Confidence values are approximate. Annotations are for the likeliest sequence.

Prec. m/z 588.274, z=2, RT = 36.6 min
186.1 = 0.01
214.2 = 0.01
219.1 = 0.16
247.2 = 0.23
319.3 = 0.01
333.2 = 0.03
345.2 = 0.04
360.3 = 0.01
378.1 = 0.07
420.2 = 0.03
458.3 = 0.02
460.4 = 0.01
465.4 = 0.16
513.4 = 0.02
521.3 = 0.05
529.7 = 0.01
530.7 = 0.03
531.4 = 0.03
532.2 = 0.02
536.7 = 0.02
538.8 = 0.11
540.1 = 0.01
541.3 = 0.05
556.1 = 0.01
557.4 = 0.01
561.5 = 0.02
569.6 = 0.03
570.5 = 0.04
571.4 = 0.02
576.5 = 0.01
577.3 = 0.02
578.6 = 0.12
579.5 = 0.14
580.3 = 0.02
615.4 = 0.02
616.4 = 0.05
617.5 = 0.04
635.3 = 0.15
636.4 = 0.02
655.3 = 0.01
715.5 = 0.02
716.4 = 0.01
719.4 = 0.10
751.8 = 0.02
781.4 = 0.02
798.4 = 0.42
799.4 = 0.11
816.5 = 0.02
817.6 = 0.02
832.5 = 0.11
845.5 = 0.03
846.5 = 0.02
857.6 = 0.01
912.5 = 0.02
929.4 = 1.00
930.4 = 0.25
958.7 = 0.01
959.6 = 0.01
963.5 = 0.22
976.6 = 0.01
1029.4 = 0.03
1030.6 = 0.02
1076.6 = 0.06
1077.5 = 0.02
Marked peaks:
- 420.2: y4
- 521.3: y5
- 635.3: y6
- 798.4: y7
- 929.4: y8
- 465.4: y8^2
- 1076.6: y9
- 538.8: y9^2
- 247.2: b2
- 378.1: b3
- 541.3: b4
- 655.3: b5
- 1029.4: b9
- 912.5: y8-NH3
- 219.1: a2
- 513.4: a4
- 579.5: precursor-H2O^2
- 636.4: y6 iso1
- 799.4: y7 iso1
- 930.4: y8 iso1
- 1077.5: y9 iso1
Assignment: VFMYNTTGDK
Est. probability: 99%
Other contenders: n/a
Formula: C52H78N12O17S
Theoretical neutral mass: 1174.5329 Da
Share of listed intensity explained: 70%
Bond coverage: 7 of 9
Source protein: ABC-type glycerol-3-phosphate transport system, substrate-binding protein (SAMN02745229_03482, A0A1M6DAI9)
Position in protein: 199-208
Species: Butyrivibrio fibrisolvens
Measured neutral mass: 1174.533 Da
Residues the ladder does not order: T7-D9

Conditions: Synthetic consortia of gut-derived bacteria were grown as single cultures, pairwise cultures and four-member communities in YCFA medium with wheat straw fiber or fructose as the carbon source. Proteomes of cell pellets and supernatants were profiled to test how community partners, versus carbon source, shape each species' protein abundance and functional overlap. Digestion: trypsin. Fragmentation was done with CID. The fragment scans are low resolution (about ±0.5 m/z).